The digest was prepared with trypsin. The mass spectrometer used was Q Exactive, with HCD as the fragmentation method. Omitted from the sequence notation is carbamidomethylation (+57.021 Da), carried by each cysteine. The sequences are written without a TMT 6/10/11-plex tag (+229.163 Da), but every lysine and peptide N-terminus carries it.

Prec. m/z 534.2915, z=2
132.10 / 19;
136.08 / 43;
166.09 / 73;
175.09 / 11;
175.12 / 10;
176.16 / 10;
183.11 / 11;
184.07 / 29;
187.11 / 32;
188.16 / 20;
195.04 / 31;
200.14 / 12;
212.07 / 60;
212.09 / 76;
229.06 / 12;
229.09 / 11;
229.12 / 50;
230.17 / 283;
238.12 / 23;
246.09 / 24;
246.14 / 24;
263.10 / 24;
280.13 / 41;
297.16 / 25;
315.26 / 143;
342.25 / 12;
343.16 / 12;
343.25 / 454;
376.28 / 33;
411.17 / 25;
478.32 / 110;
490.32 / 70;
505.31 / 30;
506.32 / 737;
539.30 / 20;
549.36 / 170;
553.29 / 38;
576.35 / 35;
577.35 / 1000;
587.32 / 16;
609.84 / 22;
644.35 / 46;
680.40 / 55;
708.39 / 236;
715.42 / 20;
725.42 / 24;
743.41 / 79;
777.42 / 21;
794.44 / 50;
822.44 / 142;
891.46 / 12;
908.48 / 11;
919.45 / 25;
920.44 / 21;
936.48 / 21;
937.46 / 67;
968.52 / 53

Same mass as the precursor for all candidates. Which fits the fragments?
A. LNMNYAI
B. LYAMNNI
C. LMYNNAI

It is B, LYAMNNI.

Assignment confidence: 99%
Peak identities: 577.35 b3, 506.32 b2, 343.25 b1, 230.17 intact tag, 708.39 b4, 549.36 a3, 315.26 a1, 822.44 b5, 478.32 a2, 680.40 a4, 229.12 y2-NH3, 794.44 a5, 136.08 immonium Y, 919.45 b6-NH3, 246.14 y2, 246.09 internal MN, 936.48 b6, 132.10 y1, 343.16 y3-NH3, 229.09 internal NN, 908.48 a6
Probably mixed in: IEDGVPQHLVLVLGGK [z=4] - 376.28 y1, 490.32 y3, 587.32 b3, 644.35 b4, 743.41 b5, 968.52 b7